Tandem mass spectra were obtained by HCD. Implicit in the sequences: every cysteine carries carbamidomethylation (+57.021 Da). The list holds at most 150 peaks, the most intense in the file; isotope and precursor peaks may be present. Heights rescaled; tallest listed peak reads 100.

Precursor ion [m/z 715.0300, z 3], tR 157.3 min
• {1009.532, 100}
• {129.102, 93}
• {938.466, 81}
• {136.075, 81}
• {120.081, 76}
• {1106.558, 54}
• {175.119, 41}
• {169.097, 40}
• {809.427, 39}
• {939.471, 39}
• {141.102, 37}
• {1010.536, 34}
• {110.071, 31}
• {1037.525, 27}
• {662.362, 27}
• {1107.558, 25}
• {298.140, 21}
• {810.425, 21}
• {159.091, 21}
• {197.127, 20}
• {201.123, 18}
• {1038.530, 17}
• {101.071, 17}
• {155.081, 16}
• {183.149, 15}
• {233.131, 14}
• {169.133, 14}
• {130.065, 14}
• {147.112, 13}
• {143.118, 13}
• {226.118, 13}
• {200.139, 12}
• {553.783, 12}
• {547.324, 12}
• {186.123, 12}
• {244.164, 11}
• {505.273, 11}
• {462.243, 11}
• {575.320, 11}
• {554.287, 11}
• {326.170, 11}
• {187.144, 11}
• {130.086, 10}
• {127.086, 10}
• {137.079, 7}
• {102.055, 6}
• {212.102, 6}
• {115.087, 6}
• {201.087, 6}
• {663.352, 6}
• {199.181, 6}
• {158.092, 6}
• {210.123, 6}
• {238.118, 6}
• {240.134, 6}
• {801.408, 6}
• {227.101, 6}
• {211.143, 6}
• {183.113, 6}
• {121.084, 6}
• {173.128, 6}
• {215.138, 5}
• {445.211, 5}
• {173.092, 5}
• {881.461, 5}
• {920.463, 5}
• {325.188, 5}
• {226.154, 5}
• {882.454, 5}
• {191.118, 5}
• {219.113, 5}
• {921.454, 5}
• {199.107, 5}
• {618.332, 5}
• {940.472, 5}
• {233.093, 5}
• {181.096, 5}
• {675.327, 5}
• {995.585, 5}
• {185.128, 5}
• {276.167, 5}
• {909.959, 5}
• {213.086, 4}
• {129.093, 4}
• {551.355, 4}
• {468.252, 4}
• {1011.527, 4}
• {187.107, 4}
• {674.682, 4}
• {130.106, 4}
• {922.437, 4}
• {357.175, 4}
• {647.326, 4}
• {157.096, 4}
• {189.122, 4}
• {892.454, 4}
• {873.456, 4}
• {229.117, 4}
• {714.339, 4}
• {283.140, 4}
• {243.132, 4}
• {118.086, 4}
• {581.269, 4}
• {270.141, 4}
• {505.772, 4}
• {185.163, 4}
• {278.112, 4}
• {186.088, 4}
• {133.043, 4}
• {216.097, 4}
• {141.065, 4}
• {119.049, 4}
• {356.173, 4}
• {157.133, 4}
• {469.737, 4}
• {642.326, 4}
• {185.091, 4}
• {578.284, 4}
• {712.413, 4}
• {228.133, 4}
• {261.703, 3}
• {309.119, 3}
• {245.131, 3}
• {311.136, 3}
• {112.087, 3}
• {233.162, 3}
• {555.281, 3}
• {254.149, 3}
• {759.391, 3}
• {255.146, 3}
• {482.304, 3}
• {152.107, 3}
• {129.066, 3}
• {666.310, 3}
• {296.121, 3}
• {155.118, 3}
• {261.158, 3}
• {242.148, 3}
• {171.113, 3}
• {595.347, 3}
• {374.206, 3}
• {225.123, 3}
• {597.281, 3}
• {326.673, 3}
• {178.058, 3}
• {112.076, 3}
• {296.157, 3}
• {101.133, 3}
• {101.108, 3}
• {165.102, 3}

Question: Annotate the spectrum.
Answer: 938.47 b10, 120.08 immonium F, 1106.56 y9, 175.12 y1, 809.43 y6, 939.47 b10 M+1, 1037.53 b11, 662.36 y5, 1107.56 y9 M+1, 298.14 internal PAE, 810.43 y6 M+1, 159.09 immonium W, 1038.53 b11 M+1, 155.08 b2, 553.78 y9(2+), 462.24 y3, 554.29 y9(2+) M+1, 127.09 a2, 102.06 immonium E, 212.10 b3, 663.35 b7-18, 158.09 y1-17, 121.08 immonium F M+1, 920.46 b10-18, 325.19 b4, 940.47 b10 M+2, 276.17 y2, 909.96 y16(2+), 357.18 internal EAGV, 469.74 b10(2+), 228.13 internal AGV, 112.09 immonium R-17, 254.15 internal GVP

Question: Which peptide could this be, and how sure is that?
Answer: GPGLERAEAGVPAEFSIWTR
Match confidence: fairly confident